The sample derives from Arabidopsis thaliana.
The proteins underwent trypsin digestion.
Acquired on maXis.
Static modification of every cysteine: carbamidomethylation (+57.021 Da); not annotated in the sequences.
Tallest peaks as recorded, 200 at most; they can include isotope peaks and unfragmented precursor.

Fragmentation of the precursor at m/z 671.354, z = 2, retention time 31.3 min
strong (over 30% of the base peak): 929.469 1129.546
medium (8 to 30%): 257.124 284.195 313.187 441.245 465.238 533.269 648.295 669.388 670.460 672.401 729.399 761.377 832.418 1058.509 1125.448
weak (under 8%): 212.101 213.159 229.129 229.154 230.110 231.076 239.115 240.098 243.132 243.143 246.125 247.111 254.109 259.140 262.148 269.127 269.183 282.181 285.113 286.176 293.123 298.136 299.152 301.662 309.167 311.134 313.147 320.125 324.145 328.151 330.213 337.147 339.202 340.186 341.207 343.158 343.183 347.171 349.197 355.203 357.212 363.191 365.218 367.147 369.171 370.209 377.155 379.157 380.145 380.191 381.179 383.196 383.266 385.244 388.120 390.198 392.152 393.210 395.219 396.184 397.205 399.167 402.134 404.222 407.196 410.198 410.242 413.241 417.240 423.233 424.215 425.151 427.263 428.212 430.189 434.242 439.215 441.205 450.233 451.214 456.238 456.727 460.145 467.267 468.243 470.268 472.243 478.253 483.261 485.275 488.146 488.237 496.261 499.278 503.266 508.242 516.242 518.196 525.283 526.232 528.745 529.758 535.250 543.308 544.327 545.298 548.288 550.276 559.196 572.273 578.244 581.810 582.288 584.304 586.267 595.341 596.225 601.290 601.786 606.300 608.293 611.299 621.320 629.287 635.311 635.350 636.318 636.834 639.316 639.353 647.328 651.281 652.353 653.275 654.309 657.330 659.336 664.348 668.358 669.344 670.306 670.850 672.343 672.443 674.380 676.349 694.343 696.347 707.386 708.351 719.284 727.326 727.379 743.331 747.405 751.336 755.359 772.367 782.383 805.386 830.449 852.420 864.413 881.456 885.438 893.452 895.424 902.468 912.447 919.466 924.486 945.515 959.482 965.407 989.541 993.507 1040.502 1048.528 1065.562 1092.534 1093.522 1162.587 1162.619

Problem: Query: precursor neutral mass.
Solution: (m/z − 1.00728) × 2 = 1340.693 Da.

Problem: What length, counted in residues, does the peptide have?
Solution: The peptide has 12 residues.

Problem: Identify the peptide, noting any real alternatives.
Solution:
#1 LVAEPAIDEQTR: 99%

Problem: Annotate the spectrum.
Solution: 929.469 y8, 1129.546 y10, 465.238 y8^2, 284.195 b3, 648.295 y5, 533.269 y4, 832.418 y7, 761.377 y6, 1058.509 y9, 213.159 b2, 413.241 b4, 404.222 y3, 397.205 internal-VAEP, 385.244 a4, 529.758 y9^2, 912.447 y8-17, 1040.502 y9-18, 282.181 internal-PAI, 456.727 y8-17^2, 456.238 y8-18^2, 654.309 internal-PAIDEQ, 516.242 y4-17, 606.300 y11-17^2, 1048.528 b10-18, 259.140 y2-17
Likely interfering peptide: FAQYTGANAIAGR, charge 2, m/z 670.34; its peaks: 347.171 b3, 729.399 y8, 830.449 y9, 993.507 y10